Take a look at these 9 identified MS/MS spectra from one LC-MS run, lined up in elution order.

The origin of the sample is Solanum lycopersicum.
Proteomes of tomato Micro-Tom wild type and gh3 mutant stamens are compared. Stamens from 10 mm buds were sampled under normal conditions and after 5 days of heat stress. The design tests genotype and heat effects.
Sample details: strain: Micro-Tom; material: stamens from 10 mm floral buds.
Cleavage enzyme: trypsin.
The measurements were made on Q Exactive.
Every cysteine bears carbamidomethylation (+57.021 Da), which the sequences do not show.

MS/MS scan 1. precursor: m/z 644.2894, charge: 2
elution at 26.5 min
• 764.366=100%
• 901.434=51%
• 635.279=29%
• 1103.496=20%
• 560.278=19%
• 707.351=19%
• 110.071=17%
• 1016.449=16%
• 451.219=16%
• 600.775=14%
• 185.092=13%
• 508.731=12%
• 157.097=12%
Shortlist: {"SPSDHGFAEANR": "99%"}
Bonds covered: 7 of 11 | Measured neutral mass: 1286.564 Da
Marked peaks:
110.07  imm. H
157.10  a2
185.09  b2
451.22  y8^2
508.73  y9^2
560.28  y5
600.78  y11^2
635.28  prec-18^2
707.35  y6
764.37  y7
901.43  y8
1016.45  y9
1103.50  y10

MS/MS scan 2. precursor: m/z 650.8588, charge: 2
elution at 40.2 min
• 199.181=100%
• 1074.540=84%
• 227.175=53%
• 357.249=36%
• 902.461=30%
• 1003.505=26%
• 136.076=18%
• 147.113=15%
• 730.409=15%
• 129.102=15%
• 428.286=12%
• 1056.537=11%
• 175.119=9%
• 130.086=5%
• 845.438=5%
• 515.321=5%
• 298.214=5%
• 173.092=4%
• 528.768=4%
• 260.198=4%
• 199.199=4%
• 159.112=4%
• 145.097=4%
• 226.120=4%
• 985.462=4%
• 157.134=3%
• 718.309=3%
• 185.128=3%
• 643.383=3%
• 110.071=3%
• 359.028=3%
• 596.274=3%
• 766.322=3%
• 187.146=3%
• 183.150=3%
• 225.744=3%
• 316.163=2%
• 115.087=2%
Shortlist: {"IIATGDSQSAPLK": "99%"}
Bonds covered: 11 of 12 | Measured neutral mass: 1299.703 Da
Marked peaks:
129.10  y1-18
130.09  y1-17
145.10  internal AT-28
147.11  y1
157.13  internal IA-28
173.09  internal AT
185.13  internal IA
199.18  a2
227.18  b2
260.20  y2
298.21  b3
357.25  y3
428.29  y4
515.32  y5
528.77  y11-18^2
643.38  y6
730.41  y7
845.44  y8
902.46  y9
1003.51  y10
1056.54  y11-18
1074.54  y11

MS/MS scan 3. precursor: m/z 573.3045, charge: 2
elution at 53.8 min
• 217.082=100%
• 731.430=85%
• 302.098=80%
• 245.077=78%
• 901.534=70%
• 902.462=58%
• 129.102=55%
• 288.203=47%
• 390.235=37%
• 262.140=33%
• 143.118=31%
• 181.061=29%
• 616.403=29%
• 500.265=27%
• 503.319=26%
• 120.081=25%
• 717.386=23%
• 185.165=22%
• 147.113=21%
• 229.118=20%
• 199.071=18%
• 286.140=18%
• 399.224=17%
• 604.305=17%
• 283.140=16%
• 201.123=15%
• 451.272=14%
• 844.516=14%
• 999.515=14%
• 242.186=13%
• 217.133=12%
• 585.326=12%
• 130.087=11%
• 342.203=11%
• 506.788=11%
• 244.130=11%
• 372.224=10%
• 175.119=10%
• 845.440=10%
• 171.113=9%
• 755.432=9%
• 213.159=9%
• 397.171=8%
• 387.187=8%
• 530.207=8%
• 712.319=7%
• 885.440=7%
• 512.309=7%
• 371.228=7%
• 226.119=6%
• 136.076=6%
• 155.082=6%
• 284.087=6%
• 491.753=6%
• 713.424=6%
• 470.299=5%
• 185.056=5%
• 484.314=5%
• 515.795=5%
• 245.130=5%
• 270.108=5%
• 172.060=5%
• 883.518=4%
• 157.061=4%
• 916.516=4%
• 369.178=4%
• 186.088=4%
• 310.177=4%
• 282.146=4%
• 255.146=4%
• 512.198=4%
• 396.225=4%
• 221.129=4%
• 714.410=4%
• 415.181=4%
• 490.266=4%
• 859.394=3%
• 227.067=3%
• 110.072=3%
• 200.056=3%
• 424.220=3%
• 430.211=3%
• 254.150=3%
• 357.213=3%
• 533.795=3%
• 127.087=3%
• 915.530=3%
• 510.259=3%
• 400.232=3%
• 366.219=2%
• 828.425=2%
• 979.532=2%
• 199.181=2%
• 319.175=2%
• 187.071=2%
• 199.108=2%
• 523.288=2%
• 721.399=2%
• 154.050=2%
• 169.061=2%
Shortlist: {"DEGIDLLKDK": "99%"}
Bonds covered: 9 of 9 | Measured neutral mass: 1144.594 Da
Marked peaks:
129.10  y1-18
130.09  y1-17
143.12  internal GI-28
147.11  y1
169.06  internal EG-18
171.11  internal GI
187.07  internal EG
201.12  internal ID-28
217.08  a2
227.07  b2-18
229.12  internal ID
242.19  internal LK
244.13  y2-18
245.08  b2
262.14  y2
284.09  b3-18
286.14  internal GID
302.10  b3
342.20  internal IDL
357.21  y6-18^2
366.22  y6^2
372.22  y3-18
387.19  a4
390.24  y3
397.17  b4-18
399.22  internal GIDL
415.18  b4
451.27  y8^2
470.30  internal DLLK
503.32  y4
506.79  y9-18^2
512.20  b5-18
515.80  y9^2
530.21  b5
616.40  y5
713.42  y6-18
714.41  y6-17
731.43  y6
844.52  y7
883.52  y8-18
901.53  y8

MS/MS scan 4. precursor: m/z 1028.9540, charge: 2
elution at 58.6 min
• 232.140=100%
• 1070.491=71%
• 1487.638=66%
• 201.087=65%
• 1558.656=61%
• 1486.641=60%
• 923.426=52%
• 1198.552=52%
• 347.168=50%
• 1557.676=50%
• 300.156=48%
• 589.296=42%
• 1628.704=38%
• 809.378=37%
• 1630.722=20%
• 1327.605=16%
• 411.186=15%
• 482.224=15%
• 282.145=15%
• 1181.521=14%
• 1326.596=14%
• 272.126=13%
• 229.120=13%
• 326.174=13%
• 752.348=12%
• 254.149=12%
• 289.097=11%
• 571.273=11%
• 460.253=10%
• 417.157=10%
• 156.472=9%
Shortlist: {"EAVEAACQQFNGYEIDGR": "99%"}
Bonds covered: 15 of 17 | Measured neutral mass: 2055.893 Da
Marked peaks:
201.09  b2
229.12  internal VE
232.14  y2
272.13  internal EAA
282.15  b3-18
289.10  internal CQ
300.16  b3
347.17  y3
411.19  b4-18
417.16  internal CQQ
460.25  y4
482.22  b5-18
571.27  b6
589.30  y5
752.35  y6
809.38  y7
923.43  y8
1070.49  y9
1181.52  y10-17
1198.55  y10
1326.60  y11
1327.61  y11 isotope
1486.64  y12
1487.64  y12 isotope
1557.68  y13
1628.70  y14

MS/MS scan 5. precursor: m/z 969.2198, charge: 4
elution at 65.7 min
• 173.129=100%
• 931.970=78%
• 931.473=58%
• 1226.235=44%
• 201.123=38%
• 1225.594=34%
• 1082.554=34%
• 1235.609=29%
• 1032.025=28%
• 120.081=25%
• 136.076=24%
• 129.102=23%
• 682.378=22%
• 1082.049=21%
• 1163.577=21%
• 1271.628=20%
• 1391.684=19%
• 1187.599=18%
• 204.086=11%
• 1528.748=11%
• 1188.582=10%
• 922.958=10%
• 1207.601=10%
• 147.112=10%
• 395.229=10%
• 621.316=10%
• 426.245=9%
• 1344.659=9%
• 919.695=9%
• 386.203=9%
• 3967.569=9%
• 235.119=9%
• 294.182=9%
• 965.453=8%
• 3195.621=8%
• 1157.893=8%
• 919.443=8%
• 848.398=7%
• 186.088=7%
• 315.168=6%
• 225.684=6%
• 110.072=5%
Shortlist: {"TVNADELDKAEFAGSYTSLPHVHGSNTNHVTSVTFK": "90%"}
Bonds covered: 14 of 35 | Measured neutral mass: 3872.850 Da
Marked peaks:
110.07  imm. H
120.08  imm. F
129.10  y1-18
136.08  imm. Y
147.11  y1
173.13  a2
186.09  internal NA
201.12  b2
235.12  internal PH
294.18  y2
315.17  b3
386.20  b4
395.23  y3
621.32  y17^3
682.38  y6
922.96  y17-17^2
931.47  y17^2
931.97  y17^2 isotope
1082.05  y20^2
1082.55  y20^2 isotope
1163.58  y21^2
1235.61  y23^2
1344.66  y25^2
1391.68  y13
1528.75  y14

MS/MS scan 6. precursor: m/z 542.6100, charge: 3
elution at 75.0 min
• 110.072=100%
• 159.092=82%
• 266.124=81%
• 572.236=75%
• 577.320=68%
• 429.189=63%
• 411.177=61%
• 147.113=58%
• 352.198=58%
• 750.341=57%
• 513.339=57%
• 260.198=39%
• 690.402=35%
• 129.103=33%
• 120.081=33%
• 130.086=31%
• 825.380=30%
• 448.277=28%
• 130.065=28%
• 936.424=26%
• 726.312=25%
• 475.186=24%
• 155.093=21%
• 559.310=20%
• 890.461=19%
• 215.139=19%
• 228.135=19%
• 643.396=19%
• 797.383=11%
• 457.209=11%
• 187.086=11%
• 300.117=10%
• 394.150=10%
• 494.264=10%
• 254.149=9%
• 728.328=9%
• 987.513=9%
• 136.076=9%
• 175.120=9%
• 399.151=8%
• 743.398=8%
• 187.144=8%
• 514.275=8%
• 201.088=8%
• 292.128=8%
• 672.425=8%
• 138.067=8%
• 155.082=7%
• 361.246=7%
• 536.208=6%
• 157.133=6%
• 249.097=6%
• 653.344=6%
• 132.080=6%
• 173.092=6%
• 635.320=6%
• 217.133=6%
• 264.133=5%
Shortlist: {"TLHPDADWLESTLK": "99%"}
Bonds covered: 10 of 13 | Measured neutral mass: 1624.808 Da
Marked peaks:
110.07  imm. H
129.10  y1-18
130.09  y1-17
147.11  y1
159.09  imm. W
187.14  a2
215.14  b2
260.20  y2
352.20  b3
361.25  y3
399.15  internal PDAD
448.28  y4
559.31  y5-18
577.32  y5
635.32  b6
690.40  y6
750.34  b7
936.42  b8

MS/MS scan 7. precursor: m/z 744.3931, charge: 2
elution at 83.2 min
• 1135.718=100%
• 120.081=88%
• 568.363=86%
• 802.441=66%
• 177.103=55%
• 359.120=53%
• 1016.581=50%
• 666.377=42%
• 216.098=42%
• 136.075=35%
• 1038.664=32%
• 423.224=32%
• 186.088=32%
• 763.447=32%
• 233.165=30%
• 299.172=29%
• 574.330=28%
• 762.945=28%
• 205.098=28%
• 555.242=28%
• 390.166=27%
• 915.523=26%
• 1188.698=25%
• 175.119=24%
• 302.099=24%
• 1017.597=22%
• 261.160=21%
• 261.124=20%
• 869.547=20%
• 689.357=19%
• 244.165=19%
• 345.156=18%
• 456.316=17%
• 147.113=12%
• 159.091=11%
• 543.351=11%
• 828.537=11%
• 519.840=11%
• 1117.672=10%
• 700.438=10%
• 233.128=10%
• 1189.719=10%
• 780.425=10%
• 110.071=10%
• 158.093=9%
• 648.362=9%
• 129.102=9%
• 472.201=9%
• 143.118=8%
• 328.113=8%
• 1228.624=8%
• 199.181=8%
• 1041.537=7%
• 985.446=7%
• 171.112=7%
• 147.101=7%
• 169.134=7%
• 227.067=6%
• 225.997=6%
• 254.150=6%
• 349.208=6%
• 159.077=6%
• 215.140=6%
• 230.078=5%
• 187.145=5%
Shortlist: {"[Acetyl]-SDGGLTILDGTQLR": "90%"}
Bonds covered: 8 of 13 | Measured neutral mass: 1486.772 Da
Marked peaks:
158.09  y1-17
175.12  y1
227.07  b2-18
230.08  internal DGG
302.10  b3
359.12  b4
472.20  b5
555.24  b6-18
574.33  y5
689.36  y6
802.44  y7
915.52  y8
1016.58  y9

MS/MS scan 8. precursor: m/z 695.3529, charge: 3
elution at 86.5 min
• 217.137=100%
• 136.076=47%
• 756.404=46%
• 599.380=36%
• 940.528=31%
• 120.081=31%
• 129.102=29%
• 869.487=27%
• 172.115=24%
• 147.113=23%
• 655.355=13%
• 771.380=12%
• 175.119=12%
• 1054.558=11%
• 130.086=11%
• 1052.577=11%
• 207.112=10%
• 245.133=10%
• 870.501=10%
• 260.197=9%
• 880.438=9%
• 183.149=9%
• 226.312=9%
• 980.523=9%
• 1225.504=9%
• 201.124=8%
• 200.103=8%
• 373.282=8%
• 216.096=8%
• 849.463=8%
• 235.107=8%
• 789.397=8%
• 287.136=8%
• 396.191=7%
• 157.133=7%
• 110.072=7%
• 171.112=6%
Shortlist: {"MIQAVDDM[Oxidation]LSHDIPELLK": "90%"}
Bonds covered: 6 of 17 | Measured neutral mass: 2083.037 Da
Marked peaks:
110.07  imm. H
129.10  y1-18
130.09  y1-17
147.11  y1
217.14  a2
245.13  b2
260.20  y2
373.28  y3
599.38  y5
771.38  y13^2
Another precursor seems to contribute: YATNAITSFVFR/2 at m/z 695.36, with y1 175.12, b2 235.11, y5 655.36, y6 756.40, y7 869.49, y8 940.53

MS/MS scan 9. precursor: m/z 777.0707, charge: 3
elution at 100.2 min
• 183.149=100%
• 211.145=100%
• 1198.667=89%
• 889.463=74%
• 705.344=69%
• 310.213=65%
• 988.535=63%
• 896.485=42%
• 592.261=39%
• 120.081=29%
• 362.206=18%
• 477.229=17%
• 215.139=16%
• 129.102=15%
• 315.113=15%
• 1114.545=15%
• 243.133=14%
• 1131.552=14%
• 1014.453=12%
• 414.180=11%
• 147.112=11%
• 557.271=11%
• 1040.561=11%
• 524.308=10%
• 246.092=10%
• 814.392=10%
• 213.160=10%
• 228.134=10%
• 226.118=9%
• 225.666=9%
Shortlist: {"LEDGSVVNMSVPIVLAIDDSQK": "90%"}
Bonds covered: 10 of 21 | Measured neutral mass: 2328.190 Da
Marked peaks:
129.10  y1-18
147.11  y1
183.15  internal PI-28
211.15  internal PI
213.16  internal IV
215.14  a2
243.13  b2
246.09  internal NM
310.21  internal VPI
362.21  y3
477.23  y4
592.26  y5
705.34  y6
814.39  b8
889.46  y8
988.54  y9
1014.45  b10-18
1131.55  b11
1198.67  y11